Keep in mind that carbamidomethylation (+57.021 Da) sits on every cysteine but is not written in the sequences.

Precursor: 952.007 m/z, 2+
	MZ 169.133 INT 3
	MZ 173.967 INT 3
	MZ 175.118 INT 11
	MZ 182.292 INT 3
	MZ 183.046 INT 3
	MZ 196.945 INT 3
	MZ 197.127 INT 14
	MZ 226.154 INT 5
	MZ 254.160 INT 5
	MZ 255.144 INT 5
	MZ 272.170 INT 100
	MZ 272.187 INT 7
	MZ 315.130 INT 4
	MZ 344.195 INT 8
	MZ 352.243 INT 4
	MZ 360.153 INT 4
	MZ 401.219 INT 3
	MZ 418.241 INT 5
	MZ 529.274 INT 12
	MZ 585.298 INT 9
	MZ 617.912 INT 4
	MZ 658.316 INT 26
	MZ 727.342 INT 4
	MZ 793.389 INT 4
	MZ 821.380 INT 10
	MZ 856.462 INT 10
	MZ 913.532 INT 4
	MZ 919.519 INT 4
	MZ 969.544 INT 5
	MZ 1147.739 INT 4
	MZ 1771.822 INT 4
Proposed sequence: [Delta:H(2)C(2)]-LGFGQEYIIPKPFDPR [90%]
Modified residues: an acetaldehyde adduct on the N-terminus
Calculated monoisotopic mass: 1902.0040 Da
Matched intensity: 82%
Backbone bonds with an ion: 10 of 15
Residues the ladder does not order: L1-G2, P10-D14
Peak labels: 169.133 a2, 175.118 y1, 197.127 b2, 226.154 internal PK, 254.160 y2-H2O, 255.144 y2-NH3, 272.170 y2, 315.130 internal GQE, 344.195 b3, 360.153 internal PFD, 401.219 b4, 529.274 b5, 585.298 internal PKPFD, 658.316 b6, 793.389 a7, 821.380 b7, 856.462 y7, 969.544 y8

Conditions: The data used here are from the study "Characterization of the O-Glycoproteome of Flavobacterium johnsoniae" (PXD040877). Sampled organism(s): Flavobacterium johnsoniae UW101. Sample details: strain: UW101; material: soluble fraction; extract: SDS-PAGE gel bands, trypsin digest. Enzymatic digestion was performed using trypsin. MS instrument: Orbitrap Fusion Lumos.